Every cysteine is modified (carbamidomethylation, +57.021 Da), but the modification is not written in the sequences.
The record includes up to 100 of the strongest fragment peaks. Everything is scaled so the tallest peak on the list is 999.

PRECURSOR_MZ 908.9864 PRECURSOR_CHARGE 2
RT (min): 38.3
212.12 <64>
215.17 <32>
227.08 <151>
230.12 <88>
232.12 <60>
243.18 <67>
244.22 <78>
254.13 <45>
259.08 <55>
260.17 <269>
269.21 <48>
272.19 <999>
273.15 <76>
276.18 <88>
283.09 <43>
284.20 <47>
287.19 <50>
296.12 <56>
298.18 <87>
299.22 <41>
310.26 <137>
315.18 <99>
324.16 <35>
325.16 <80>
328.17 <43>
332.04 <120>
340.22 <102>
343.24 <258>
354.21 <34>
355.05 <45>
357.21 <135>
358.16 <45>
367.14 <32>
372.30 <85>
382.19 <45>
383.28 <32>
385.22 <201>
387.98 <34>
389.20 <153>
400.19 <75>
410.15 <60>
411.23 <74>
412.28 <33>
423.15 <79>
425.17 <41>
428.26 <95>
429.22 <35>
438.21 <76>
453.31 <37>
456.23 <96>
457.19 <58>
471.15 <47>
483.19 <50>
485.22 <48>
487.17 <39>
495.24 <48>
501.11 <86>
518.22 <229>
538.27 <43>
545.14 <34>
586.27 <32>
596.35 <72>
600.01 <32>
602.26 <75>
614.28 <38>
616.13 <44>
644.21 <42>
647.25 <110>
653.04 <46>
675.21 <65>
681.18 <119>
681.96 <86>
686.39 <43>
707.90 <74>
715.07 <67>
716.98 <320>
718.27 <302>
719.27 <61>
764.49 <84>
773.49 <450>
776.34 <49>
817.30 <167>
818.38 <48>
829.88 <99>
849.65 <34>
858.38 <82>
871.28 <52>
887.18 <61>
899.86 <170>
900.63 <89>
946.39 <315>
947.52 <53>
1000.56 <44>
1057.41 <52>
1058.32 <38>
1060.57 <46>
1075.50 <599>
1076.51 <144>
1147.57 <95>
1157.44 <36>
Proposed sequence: TGIIAGTKEEVAEELTR, 99%
Mods: none
Precursor error: +0.2 ppm
Bond coverage: 14 of 16
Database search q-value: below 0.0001
Order taken from the database: G6-T7, T16-R17
Identified fragments: 254.13 [b3-H2O], 259.08 [y2-NH3], 272.19 [b3], 276.18 [y2], 357.21 [a4], 367.14 [b4-H2O], 385.22 [b4], 389.20 [y3], 428.26 [a5], 438.21 [b5-H2O], 456.23 [b5], 485.22 [a6], 495.24 [b6-H2O], 518.22 [y4], 586.27 [a7], 596.35 [b7-H2O], 614.28 [b7], 647.25 [y5], 716.98 [y13++], 718.27 [y6], 719.27 [y6 iso1], 764.49 [y14-H2O++], 773.49 [y14++], 817.30 [y7], 818.38 [y7 iso1], 829.88 [y15++], 858.38 [y16++], 899.86 [p-H2O++], 946.39 [y8], 947.52 [y8 iso1], 1000.56 [b10], 1057.41 [y9-H2O], 1058.32 [y9-H2O iso1], 1075.50 [y9], 1076.51 [y9 iso1]

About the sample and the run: Sample from Bacillus subtilis subsp. subtilis NCIB 3610 = ATCC 6051 = DSM 10. Conditions of this sample: strain: NCIB 3610; material: pellicle biofilm cells; time: 28 h. Peptides were produced with trypsin as the protease. Fragmented by HCD. MS2 resolution: low (0.5 m/z tolerance).